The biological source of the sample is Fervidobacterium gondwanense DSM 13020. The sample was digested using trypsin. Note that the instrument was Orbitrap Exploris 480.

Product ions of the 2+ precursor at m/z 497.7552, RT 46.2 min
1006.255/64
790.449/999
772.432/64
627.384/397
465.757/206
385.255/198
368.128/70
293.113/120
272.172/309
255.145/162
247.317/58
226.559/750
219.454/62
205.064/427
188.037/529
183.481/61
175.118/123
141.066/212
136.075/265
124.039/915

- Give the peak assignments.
  y1 at 175.12, y2 at 272.17, y3 at 385.26, y5 at 627.38, y6 at 790.45, b2 at 205.06, b3 at 368.13, y2-NH3 at 255.15, y6-H2O at 772.43, b2-CH4SO at 141.07, prec-CH4SO++ at 465.76, int YE at 293.11, imm(Y) at 136.08

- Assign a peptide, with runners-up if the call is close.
  GM(ox)YEILPR
Probability correct: 0.99

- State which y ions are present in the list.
  y1, y2, y3, y5 and y6.